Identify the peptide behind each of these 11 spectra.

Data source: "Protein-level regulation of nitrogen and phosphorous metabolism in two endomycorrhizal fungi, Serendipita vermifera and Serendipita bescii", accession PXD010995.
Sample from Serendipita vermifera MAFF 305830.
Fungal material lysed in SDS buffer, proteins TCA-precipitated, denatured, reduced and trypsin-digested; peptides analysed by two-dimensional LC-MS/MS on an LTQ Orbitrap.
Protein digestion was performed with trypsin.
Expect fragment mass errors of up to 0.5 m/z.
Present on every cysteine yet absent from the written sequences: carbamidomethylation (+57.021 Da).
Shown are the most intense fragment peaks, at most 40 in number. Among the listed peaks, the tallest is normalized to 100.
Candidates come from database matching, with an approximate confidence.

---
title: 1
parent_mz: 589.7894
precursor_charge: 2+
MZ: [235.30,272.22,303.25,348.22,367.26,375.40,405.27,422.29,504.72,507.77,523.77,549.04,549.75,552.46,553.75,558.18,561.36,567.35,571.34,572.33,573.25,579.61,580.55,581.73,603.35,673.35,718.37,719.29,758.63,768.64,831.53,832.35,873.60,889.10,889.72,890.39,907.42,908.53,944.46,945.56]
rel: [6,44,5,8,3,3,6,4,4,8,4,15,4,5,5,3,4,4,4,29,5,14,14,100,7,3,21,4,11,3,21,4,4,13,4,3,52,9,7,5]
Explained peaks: {"y2": 272.22, "y5": 603.35, "y6": 718.37, "y7": 831.53, "y8": 944.46, "b2": 235.30, "b3": 348.22, "b8": 907.42, "b6-H2O": 673.35, "prec-NH3++": 581.73, "y6 13C": 719.29, "y7 13C": 832.35, "b8 13C": 908.53, "y8 13C": 945.56}
What it could be:
* YAIIDDTDPR: 99%
Calculated monoisotopic mass: 1177.5615 Da; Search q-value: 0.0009; Observed mass: 1177.564 Da

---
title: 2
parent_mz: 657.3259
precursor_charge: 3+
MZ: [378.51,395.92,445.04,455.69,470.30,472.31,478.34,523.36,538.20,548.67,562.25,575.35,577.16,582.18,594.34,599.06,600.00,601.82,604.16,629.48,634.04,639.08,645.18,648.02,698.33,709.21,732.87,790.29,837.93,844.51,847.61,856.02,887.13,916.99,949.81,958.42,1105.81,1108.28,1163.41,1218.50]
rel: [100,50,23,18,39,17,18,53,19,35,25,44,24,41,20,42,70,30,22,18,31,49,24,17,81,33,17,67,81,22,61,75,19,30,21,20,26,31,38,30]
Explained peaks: {"y4": 378.51, "y6": 594.34, "y8": 790.29, "y8++": 395.92, "y9": 847.61, "y14++": 698.33, "y19++": 949.81, "b6": 575.35, "b11++": 562.25, "y6-NH3": 577.16, "b9-H2O": 844.51}
What it could be:
* ALTM[Oxidation]AASSINFGPVSEGSSK: 90%
Calculated monoisotopic mass: 1968.9463 Da; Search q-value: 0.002; Observed mass: 1968.956 Da

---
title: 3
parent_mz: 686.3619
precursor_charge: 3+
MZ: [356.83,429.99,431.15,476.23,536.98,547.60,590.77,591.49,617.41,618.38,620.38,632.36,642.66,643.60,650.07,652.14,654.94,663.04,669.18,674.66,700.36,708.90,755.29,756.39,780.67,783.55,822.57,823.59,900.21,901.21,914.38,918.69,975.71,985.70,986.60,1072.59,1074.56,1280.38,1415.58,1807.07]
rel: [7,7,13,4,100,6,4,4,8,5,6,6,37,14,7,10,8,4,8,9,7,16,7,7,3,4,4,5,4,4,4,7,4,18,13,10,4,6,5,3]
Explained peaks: {"y6": 642.66, "y8": 918.69, "y9": 975.71, "y10": 1072.59, "y10++": 536.98, "y16+++": 590.77, "b9": 822.57, "b10": 985.70, "b13++": 652.14, "y6 13C": 643.60, "b10 13C": 986.60}
What it could be:
* GSSGPLHVSYPGYLPEIVGK: 90%
Calculated monoisotopic mass: 2056.0629 Da; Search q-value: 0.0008; Observed mass: 2056.064 Da

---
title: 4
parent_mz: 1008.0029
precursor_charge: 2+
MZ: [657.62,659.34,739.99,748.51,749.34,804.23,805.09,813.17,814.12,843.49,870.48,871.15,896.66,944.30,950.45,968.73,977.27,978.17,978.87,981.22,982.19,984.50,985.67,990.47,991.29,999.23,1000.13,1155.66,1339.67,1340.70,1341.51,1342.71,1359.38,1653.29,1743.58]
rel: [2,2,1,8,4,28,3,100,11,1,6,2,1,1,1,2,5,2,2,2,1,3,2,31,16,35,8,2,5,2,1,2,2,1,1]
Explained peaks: {"y8": 870.48, "y13": 1339.67, "y14++": 748.51, "y15++": 813.17, "y15-H2O++": 804.23, "b5-NH3": 659.34, "prec-H2O++": 999.23}
What it could be:
* QFDERPSPSTVNGQTVPR: 90%
Calculated monoisotopic mass: 2013.9868 Da; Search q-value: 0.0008; Observed mass: 2013.991 Da

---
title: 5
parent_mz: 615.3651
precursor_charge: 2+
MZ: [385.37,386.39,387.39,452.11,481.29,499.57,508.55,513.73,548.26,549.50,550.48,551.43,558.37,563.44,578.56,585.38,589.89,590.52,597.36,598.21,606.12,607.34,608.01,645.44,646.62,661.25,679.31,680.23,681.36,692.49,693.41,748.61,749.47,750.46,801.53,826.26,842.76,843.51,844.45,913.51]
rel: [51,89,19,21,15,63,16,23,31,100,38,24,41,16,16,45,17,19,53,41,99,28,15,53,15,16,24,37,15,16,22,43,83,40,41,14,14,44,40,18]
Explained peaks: {"y5": 558.37, "y6": 645.44, "y8": 801.53, "y10++": 508.55, "b6": 585.38, "prec-H2O++": 606.12, "y6 13C": 646.62}
What it could be:
* ITTLGVSGVINR: 90%
Calculated monoisotopic mass: 1228.7139 Da; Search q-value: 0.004; Observed mass: 1228.716 Da

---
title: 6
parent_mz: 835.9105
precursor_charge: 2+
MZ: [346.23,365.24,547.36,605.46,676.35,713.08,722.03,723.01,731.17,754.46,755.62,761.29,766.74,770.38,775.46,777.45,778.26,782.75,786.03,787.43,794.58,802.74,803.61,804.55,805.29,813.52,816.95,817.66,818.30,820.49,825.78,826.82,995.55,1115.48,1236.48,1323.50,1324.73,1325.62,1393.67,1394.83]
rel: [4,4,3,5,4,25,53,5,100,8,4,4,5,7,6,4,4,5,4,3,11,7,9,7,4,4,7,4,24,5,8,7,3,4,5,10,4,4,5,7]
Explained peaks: {"y3": 346.23, "y8": 777.45, "y13": 1236.48, "y14": 1323.50, "y15++": 731.17, "b10": 995.55, "b14": 1325.62, "y15-H2O++": 722.03}
What it could be:
* IPHSGTTSITAGSDGNR: 90%
Calculated monoisotopic mass: 1669.8020 Da; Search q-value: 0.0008; Observed mass: 1669.806 Da

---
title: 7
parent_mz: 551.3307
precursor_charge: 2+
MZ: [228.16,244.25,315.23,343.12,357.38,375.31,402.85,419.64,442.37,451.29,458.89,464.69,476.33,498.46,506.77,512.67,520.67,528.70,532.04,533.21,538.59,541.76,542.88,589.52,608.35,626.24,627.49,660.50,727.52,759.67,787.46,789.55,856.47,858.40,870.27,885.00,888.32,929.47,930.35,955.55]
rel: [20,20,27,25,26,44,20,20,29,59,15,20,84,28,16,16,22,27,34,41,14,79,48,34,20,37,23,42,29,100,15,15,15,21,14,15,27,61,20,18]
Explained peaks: {"y3": 375.31, "y4": 476.33, "y5": 589.52, "y6": 660.50, "y7": 759.67, "y8": 858.40, "y9": 929.47, "b3": 244.25, "b4": 343.12, "b5": 442.37, "b7": 626.24, "b8": 727.52, "b9": 856.47, "b10": 955.55, "y2-H2O": 228.16, "y3-H2O": 357.38, "b7-H2O": 608.35, "a4": 315.23, "y9 13C": 930.35}
What it could be:
* TAAVVALTEVK: 99%
Calculated monoisotopic mass: 1100.6441 Da; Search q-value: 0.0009; Observed mass: 1100.647 Da

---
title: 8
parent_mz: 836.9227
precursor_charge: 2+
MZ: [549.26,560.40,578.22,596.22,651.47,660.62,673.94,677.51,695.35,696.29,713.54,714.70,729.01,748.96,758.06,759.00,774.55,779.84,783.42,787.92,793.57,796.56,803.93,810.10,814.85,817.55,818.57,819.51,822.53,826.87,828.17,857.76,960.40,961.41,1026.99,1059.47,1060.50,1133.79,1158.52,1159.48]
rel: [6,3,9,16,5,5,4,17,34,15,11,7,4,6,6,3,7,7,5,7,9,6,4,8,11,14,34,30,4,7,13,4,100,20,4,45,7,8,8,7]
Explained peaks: {"y5": 549.26, "y6": 677.51, "y9": 960.40, "y10": 1059.47, "y11": 1158.52, "b8": 713.54, "b7-H2O": 596.22, "b8-H2O": 695.35, "prec-H2O++": 828.17, "b8-H2O 13C": 696.29, "y9 13C": 961.41, "y10 13C": 1060.50, "y11 13C": 1159.48}
What it could be:
* TGPTGTVVPSVQCANGK: 90%
Calculated monoisotopic mass: 1671.8250 Da; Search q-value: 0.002; Observed mass: 1671.831 Da

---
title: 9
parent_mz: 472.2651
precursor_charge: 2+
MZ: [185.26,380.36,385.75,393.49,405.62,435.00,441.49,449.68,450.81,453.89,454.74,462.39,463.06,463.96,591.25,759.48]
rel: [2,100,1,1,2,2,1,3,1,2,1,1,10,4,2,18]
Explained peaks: {"y7": 759.48, "y7++": 380.36, "prec-H2O++": 463.06}
What it could be:
* LAPADLSTR: 90%
Calculated monoisotopic mass: 942.5134 Da; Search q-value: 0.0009; Observed mass: 942.516 Da

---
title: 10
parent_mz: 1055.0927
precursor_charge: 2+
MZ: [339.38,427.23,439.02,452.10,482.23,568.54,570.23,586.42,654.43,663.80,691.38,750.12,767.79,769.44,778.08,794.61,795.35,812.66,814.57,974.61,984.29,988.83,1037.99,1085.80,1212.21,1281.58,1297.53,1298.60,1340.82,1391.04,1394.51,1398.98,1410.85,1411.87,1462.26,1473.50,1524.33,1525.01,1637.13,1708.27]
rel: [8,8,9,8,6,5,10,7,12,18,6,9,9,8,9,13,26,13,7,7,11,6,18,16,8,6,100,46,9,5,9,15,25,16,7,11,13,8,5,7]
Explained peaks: {"y8": 814.57, "y11": 1085.80, "y13": 1297.53, "y14": 1410.85, "y16": 1637.13, "y17": 1708.27, "b6": 586.42, "b8": 812.66, "b6-H2O": 568.54, "b8-H2O": 794.61, "b14-H2O": 1391.04, "y13 13C": 1298.60, "y14 13C": 1411.87}
What it could be:
* VMGNAILLPDGTILVVNGANK: 90%
Calculated monoisotopic mass: 2108.1664 Da; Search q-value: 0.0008; Observed mass: 2108.171 Da

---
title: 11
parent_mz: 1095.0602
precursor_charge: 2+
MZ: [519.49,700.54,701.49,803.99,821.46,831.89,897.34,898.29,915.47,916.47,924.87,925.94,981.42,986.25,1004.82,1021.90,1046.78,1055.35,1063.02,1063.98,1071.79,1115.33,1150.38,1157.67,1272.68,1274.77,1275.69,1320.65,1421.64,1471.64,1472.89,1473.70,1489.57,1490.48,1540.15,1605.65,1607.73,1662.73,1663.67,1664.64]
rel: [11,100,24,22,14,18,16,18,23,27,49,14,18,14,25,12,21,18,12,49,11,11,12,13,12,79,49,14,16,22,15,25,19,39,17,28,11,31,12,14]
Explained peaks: {"y7": 700.54, "y12": 1274.77, "y13": 1421.64, "y15": 1605.65, "y16": 1662.73, "y16++": 831.89, "y17++": 924.87, "b9": 915.47, "b14": 1489.57, "b9-H2O": 897.34, "b14-H2O": 1471.64, "y7 13C": 701.49, "y12 13C": 1275.69, "y16 13C": 1663.67}
What it could be:
* VGLAWGPSM[Oxidation]PSNYIPNAITGK: 90%
Calculated monoisotopic mass: 2188.0987 Da; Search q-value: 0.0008; Observed mass: 2188.106 Da